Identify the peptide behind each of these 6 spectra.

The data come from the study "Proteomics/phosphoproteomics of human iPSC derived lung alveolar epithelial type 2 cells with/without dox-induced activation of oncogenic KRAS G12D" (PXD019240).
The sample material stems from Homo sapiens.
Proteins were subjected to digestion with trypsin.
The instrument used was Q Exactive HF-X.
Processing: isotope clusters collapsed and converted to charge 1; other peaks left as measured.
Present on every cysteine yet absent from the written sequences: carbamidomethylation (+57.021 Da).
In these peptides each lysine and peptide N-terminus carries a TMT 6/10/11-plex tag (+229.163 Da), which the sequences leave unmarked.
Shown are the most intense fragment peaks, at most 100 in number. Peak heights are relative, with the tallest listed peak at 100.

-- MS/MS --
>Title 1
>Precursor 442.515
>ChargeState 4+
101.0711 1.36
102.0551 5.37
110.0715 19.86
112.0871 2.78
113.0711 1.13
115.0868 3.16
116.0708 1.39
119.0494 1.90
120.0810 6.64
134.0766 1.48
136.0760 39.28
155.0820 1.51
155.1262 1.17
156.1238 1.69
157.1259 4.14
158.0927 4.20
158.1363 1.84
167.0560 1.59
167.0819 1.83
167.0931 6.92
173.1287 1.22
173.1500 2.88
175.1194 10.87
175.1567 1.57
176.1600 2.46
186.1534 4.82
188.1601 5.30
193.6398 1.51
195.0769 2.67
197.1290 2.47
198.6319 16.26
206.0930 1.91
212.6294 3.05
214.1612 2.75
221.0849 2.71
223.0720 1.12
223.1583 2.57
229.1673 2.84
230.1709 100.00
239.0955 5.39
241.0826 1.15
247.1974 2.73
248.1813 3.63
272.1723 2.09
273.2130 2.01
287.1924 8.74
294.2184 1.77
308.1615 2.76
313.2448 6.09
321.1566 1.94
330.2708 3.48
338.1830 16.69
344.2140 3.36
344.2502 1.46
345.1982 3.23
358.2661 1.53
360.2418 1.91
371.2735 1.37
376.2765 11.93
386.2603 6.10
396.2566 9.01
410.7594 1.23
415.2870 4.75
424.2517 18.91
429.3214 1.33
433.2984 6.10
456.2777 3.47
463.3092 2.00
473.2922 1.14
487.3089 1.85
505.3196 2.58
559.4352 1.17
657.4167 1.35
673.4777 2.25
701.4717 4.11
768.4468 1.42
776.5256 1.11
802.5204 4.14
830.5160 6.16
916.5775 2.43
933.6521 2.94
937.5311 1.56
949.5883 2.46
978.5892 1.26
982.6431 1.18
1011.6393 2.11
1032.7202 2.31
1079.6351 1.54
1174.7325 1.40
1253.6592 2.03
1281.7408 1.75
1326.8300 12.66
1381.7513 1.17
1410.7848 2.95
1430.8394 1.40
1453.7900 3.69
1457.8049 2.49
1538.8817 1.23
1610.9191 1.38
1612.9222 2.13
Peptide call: NKEFEREK (0.90)
Modified residues: only the fixed ones | Formula: C70[13C]12H134N17[15N]3O22 | Calculated mass: 1766.0295 Da | Backbone bonds with an ion: 5 of 7 | Taxon: Homo sapiens | Neutral mass: 1766.031 Da
Marked peaks:
y1 +K: 376.2765
y2 +E: 505.3196
y5 +FER: 937.5311
b1 +N: 344.2140
b2 +K: 701.4717
b3 +E: 830.5160
y1-H2O: 358.2661
y2-H2O: 487.3089
a2: 673.4777
a3: 802.5204
imm. E: 102.0551
imm. R-NH3: 112.0871
imm. F: 120.0810
tag ion: 230.1709

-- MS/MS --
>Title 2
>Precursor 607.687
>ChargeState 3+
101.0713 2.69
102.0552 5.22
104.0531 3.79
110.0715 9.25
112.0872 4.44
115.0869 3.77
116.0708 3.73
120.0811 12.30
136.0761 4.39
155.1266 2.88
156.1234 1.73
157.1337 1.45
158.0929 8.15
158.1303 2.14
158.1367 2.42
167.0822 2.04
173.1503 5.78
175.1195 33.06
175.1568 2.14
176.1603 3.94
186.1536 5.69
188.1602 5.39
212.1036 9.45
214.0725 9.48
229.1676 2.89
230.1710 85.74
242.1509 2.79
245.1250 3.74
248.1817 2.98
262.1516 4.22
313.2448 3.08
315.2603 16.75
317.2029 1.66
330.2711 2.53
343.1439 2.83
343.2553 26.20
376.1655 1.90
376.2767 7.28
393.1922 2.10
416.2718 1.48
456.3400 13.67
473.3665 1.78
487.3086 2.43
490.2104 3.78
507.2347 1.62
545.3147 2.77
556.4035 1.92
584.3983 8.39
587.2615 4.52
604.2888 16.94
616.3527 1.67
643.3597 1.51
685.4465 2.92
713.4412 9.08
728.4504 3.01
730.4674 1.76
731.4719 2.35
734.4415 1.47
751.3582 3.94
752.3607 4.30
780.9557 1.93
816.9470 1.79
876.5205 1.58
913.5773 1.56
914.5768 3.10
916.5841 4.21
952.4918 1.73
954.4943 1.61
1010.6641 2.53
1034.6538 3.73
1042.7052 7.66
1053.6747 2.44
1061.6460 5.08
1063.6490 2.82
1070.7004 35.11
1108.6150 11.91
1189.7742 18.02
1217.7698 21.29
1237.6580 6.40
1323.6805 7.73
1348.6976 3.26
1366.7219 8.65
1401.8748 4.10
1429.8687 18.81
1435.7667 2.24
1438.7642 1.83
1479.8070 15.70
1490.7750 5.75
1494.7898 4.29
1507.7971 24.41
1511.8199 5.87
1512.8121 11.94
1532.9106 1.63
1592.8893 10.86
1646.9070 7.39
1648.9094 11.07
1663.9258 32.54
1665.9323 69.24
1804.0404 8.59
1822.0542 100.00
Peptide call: LLQEKFPNMSR (0.99)
Modified residues: only the fixed ones | Formula: C76[13C]8H139N19[15N]2O21S | Calculated mass: 1820.0384 Da | Backbone bonds with an ion: 10 of 10 | Taxon: Homo sapiens | Neutral mass: 1820.039 Da
Marked peaks:
y1 +R: 175.1195
y2 +S: 262.1516
y3 +M: 393.1922
y4 +N: 507.2347
y5 +P: 604.2888
y6 +F: 751.3582
y7 +K: 1108.6150
y8 +E: 1237.6580
b1 +L: 343.2553
b2 +L: 456.3400
b3 +Q: 584.3983
b4 +E: 713.4412
b5 +K: 1070.7004
b6 +F: 1217.7698
y1-NH3: 158.0929
y2-NH3: 245.1250
y3-NH3: 376.1655
y4-NH3: 490.2104
y5-NH3: 587.2615
y9-NH3: 1348.6976
b5-NH3: 1053.6747
a1: 315.2603
a3: 556.4035
a4: 685.4465
a5: 1042.7052
a6: 1189.7742
PNM internal: 343.1439
LQEK internal: 728.4504
imm. Q: 101.0713
imm. E: 102.0552
imm. M: 104.0531
imm. R-NH3: 112.0872
imm. F: 120.0811
tag ion: 230.1710

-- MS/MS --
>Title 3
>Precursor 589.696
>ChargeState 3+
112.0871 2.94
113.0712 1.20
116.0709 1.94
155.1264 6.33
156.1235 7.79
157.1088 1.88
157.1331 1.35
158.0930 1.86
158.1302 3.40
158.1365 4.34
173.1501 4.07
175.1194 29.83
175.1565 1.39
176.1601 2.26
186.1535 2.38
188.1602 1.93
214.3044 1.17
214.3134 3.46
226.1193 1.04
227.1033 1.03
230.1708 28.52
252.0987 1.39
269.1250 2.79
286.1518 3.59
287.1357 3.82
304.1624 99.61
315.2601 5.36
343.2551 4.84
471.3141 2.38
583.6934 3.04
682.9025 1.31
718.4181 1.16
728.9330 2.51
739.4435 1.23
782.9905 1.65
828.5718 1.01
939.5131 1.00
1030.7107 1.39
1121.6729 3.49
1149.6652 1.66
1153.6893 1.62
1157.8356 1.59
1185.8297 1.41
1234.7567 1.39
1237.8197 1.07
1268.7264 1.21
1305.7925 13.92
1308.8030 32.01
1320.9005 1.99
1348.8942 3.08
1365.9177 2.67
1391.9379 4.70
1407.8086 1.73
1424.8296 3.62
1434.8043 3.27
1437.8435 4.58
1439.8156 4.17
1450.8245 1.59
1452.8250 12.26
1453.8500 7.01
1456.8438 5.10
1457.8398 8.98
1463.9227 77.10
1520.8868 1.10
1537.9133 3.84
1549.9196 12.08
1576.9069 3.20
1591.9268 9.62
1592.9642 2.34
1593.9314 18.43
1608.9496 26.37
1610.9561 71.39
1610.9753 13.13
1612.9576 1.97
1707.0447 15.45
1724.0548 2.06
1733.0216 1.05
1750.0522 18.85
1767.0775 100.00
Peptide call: IQKKYDER (0.99)
Modified residues: only the fixed ones | Formula: C71[13C]12H138N17[15N]3O21 | Calculated mass: 1766.0659 Da | Backbone bonds with an ion: 7 of 7 | Taxon: Homo sapiens | Neutral mass: 1766.066 Da
Marked peaks:
y1 +R: 175.1194
y2 +E: 304.1624
y5 +KYD: 939.5131
y7 +QK: 1424.8296
b1 +I: 343.2551
b2 +Q: 471.3141
b3 +K: 828.5718
b4 +K: 1185.8297
b5 +Y: 1348.8942
b6 +D: 1463.9227
b7 +E: 1592.9642
y1-H2O: 157.1088
y1-NH3: 158.0930
y2-H2O: 286.1518
y2-NH3: 287.1357
y7-NH3: 1407.8086
a1: 315.2601
a4: 1157.8356
a5: 1320.9005
p-H2O+++: 583.6934
p: 1767.0775
imm. R-NH3: 112.0871
tag ion: 230.1708

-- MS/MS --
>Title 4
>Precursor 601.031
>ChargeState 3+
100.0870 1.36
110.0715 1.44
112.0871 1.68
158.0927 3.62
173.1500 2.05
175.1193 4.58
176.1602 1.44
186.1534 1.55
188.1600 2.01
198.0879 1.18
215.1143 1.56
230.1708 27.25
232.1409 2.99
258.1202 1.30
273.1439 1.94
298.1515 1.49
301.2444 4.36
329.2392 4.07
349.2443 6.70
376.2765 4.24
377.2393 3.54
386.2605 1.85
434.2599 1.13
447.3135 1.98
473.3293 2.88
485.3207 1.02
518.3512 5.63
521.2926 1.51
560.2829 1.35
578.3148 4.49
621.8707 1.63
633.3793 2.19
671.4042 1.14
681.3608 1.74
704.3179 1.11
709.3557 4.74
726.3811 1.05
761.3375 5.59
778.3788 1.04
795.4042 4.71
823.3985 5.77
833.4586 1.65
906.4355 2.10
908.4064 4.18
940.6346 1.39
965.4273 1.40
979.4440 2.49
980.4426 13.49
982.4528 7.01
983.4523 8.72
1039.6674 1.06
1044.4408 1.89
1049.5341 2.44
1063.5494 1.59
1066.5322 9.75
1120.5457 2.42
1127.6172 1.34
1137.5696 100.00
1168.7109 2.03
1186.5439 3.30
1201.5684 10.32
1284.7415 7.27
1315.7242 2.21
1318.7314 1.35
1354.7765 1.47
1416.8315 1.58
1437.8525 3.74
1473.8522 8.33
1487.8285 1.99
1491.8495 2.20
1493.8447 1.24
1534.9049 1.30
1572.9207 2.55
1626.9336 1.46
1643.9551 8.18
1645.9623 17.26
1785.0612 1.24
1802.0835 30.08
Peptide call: VGPKQAEDAAK (0.90)
Modified residues: only the fixed ones | Formula: C71[13C]12H140N17[15N]3O23 | Calculated mass: 1800.0714 Da | Backbone bonds with an ion: 8 of 10 | Taxon: Homo sapiens | Neutral mass: 1800.071 Da
Marked peaks:
y1 +K: 376.2765
y2 +A: 447.3135
y3 +A: 518.3512
y4 +D: 633.3793
y6 +AE: 833.4586
b1 +V: 329.2392
b2 +G: 386.2605
b6: 1039.6674
b7 +E: 1168.7109
b9 +DA: 1354.7765
a1: 301.2444
tag ion: 230.1708

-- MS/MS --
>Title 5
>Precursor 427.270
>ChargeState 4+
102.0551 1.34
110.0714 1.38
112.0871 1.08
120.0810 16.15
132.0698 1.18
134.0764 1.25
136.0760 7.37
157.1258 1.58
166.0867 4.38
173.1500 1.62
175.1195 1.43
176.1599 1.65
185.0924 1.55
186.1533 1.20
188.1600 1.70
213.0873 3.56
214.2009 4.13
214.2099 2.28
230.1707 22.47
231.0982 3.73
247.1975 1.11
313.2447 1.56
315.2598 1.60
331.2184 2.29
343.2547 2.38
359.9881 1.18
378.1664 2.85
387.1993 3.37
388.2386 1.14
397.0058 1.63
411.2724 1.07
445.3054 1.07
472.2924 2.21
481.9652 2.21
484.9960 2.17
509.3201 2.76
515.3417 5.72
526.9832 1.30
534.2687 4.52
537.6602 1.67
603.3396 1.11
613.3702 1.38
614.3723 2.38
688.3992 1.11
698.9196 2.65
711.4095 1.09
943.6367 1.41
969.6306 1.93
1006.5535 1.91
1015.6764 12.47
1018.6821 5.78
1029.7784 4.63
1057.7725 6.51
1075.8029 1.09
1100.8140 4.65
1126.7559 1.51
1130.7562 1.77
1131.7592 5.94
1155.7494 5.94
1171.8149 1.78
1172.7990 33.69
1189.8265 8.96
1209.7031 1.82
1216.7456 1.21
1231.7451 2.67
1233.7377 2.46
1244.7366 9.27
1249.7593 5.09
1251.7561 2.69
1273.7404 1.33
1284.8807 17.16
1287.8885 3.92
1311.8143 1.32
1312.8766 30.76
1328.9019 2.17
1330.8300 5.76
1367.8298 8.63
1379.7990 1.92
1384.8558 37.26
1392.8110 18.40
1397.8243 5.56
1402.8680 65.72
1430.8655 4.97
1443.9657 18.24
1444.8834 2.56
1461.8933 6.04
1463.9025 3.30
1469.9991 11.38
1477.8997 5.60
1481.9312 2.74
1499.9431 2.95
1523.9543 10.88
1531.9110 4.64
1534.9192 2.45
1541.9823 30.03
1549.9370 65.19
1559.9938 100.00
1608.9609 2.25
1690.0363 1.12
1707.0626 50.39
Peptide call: LKKDRPDF (0.90)
Modified residues: only the fixed ones | Formula: C70[13C]12H135N16[15N]3O19 | Calculated mass: 1705.0495 Da | Backbone bonds with an ion: 6 of 7 | Taxon: Homo sapiens | Neutral mass: 1705.051 Da
Marked peaks:
y1 +F: 166.0867
y3 +PD: 378.1664
y4 +R: 534.2687
y6 +KD: 1006.5535
b1 +L: 343.2547
b3 +KK: 1057.7725
b4 +D: 1172.7990
b5 +R: 1328.9019
b7-NH3: 1523.9543
a1: 315.2598
a3: 1029.7784
imm. R-NH3: 112.0871
imm. F: 120.0810
tag ion: 230.1707

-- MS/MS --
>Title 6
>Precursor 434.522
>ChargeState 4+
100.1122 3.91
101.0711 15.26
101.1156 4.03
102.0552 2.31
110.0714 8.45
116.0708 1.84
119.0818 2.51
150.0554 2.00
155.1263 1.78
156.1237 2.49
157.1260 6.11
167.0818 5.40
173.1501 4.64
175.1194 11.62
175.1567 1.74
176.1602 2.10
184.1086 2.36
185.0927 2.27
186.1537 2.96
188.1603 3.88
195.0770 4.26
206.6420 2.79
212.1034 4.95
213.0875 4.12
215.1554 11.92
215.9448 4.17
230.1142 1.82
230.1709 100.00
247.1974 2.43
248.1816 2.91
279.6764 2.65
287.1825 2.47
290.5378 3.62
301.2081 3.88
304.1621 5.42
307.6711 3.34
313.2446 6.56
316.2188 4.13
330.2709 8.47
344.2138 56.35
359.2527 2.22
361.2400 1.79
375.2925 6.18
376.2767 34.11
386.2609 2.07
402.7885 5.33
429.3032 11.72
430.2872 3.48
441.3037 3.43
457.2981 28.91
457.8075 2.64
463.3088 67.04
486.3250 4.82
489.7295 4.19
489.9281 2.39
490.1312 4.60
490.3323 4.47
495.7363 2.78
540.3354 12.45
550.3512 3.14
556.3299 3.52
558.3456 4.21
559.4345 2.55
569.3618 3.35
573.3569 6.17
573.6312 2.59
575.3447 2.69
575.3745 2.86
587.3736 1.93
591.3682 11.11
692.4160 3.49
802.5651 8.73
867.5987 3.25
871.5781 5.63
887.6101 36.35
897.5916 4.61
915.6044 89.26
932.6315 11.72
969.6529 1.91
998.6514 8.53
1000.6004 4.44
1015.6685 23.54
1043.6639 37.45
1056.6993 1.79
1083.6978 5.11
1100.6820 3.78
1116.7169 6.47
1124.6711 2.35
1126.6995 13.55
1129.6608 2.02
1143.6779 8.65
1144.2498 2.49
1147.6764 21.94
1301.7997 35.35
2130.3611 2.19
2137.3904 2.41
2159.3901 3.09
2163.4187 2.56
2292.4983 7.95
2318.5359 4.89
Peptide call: NITKQTQSK (0.99)
Modified residues: only the fixed ones | Formula: C67[13C]12H138N17[15N]3O22 | Calculated mass: 1734.0608 Da | Backbone bonds with an ion: 8 of 8 | Neutral mass: 1734.059 Da
Marked peaks:
y1 +K: 376.2767
y2 +S: 463.3088
y3 +Q: 591.3682
y4 +T: 692.4160
b1 +N: 344.2138
b2 +I: 457.2981
b3 +T: 558.3456
b4 +K: 915.6044
b5 +Q: 1043.6639
y1-NH3: 359.2527
y3-H2O: 573.3569
y3-H2O++: 287.1825
b3-H2O: 540.3354
b4-H2O: 897.5916
b6-H2O: 1126.6995
a1: 316.2188
a2: 429.3032
a4: 887.6101
a5: 1015.6685
QT-H2O internal: 212.1034
QT internal: 230.1142
KQ internal: 486.3250
TKQ-H2O internal: 569.3618
TKQ internal: 587.3736
imm. Q: 101.0711
tag ion: 230.1709